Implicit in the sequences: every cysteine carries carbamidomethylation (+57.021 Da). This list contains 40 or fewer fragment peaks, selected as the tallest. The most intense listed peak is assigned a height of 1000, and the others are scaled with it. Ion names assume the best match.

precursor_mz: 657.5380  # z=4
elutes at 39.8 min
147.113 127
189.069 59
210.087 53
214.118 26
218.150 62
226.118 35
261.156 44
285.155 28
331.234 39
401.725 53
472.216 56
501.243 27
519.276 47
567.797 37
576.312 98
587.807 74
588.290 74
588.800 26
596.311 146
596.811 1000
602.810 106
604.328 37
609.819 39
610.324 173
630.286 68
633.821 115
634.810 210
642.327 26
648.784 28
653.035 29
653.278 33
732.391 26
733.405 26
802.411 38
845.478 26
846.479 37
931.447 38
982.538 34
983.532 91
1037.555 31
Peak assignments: [(147.113, "y(1)+"), (218.150, "y(2)+"), (331.234, "y(3)+"), (401.725, "y(7)++"), (214.118, "b(2)+"), (630.286, "y(11)-H2O++"), (653.035, "parent-H2O++++"), (653.278, "parent-NH3++++")]
Possible peptides: {"VNKECCHGDLLECADDRAELAK + an aluminium ion in place of three protons (+23.958 Da) (site open)": "40%"}
Neutral mass: 2626.123 Da

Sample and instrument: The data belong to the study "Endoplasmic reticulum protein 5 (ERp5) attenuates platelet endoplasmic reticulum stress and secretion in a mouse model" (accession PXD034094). Sample organism: Mus musculus. Sample conditions: genotype: wild type; material: platelet releasate; treatment: thrombin 0.5 U/ml; time: 5 min; sex: male. Cleaved with trypsin. Note that the data were acquired on Q Exactive HF with HCD fragmentation.